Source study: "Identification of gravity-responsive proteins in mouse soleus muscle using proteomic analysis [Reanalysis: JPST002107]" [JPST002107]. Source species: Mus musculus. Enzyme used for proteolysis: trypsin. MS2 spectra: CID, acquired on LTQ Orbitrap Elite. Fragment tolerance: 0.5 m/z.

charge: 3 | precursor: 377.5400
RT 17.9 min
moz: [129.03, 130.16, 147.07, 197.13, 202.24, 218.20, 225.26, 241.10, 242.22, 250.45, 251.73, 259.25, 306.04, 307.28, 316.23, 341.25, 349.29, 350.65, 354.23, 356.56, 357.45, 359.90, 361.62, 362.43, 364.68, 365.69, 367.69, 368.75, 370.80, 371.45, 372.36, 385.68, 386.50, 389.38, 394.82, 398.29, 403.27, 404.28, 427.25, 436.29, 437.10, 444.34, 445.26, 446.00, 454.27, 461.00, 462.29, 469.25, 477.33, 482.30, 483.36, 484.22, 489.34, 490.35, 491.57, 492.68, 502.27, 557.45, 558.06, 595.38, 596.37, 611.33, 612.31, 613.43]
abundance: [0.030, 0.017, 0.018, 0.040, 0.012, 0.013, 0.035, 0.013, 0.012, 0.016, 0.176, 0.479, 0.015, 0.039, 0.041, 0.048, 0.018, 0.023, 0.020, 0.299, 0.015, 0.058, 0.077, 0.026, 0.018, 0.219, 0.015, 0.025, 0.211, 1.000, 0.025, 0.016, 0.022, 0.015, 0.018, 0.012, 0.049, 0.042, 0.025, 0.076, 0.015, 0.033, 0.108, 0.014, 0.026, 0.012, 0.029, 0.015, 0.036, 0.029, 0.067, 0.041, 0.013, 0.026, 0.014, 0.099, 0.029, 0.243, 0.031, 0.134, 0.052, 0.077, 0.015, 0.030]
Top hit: QLEEEVK(cam)AK
Probability correct: 0.90
Formula: C48H83N13O18
Theoretical neutral mass: 1129.5979 Da
Mass error: +0.2 ppm
Bonds covered: 4 of 8
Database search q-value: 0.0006
Precursor neutral mass: 1129.598 Da
Residues whose order the peaks leave open: Q1-L2, K7-K9
Ions assigned:
251.73	y4^2
445.26	y7^2
492.68	b8^2 or y8-H2O^2
403.27	y3
316.23	y5^2